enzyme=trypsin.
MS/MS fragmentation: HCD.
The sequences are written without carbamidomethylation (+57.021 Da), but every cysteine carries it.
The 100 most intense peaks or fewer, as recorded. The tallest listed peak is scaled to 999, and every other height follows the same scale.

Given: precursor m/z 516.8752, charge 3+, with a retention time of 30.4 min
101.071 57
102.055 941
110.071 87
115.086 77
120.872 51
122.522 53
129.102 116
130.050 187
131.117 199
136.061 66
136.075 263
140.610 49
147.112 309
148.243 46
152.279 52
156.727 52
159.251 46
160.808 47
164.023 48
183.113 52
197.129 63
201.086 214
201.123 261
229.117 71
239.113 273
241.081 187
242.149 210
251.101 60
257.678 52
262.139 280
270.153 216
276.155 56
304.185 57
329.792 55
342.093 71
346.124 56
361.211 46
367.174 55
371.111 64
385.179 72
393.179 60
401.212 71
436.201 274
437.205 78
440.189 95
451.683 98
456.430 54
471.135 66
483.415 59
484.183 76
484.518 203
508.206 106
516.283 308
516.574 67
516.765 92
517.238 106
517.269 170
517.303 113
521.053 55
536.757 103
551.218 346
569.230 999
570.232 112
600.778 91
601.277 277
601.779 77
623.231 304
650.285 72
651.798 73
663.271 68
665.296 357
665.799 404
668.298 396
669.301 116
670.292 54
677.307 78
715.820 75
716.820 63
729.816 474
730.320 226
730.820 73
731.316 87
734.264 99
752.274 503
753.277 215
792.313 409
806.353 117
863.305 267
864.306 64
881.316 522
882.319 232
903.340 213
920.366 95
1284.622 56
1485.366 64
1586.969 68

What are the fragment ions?
ion	m/z
immonium E	102.055
immonium H	110.071
y1-H2O	129.102
y1	147.112
b2	239.113
y2	262.139
y3	393.179
b4	440.189
y4	508.206
b5-H2O	551.218
b5	569.230
b5 iso1	570.232
y5	623.231
b6-H2O	650.285
b6	668.298
b6 iso1	669.301
y6-H2O	734.264
y6	752.274
y6 iso1	753.277
y7-H2O	863.305
y7-H2O iso1	864.306
y7	881.316
y7 iso1	882.319

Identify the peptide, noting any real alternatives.
THNSEVEEDDMDK, 0.99

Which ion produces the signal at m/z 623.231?
The ion observed at m/z 623.231 is y5. It represents the last 5 residues (DDMDK), charge 1+.

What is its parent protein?
Protein jagged-1 (JAG1, P78504), residues 1151 to 1163.

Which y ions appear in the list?
y1, y2, y3, y4, y5, y6 and y7.